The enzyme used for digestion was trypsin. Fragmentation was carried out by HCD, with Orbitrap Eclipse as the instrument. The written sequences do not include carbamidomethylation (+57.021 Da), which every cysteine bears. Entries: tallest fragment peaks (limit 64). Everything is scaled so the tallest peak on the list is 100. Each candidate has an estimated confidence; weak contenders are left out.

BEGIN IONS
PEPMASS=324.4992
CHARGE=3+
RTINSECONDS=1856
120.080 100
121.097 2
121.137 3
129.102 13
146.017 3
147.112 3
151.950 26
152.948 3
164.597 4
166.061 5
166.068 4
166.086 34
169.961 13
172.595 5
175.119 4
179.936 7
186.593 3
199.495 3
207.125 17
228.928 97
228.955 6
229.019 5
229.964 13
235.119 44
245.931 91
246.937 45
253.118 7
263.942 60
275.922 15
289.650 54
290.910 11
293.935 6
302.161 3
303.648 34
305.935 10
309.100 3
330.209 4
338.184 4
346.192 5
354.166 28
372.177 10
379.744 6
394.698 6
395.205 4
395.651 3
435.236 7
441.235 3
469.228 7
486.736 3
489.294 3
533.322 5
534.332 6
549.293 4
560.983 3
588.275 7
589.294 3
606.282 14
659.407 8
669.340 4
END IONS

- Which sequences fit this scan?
  HPHPHLSF
Probability correct: 98%

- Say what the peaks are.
  * 120.080 = imm. F
* 166.086 = y1
* 186.593 = b3²⁺
* 207.125 = a2
* 235.119 = b2
* 253.118 = y2
* 303.648 = b5²⁺
* 338.184 = int. HLS
* 354.166 = b3-H2O
* 372.177 = b3
* 394.698 = b7-H2O²⁺
* 435.236 = int. PHLS
* 441.235 = a4
* 469.228 = b4
* 588.275 = b5-H2O
* 606.282 = b5

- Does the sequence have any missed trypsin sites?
  Zero.

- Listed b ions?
  b2, b3, b4 and b5.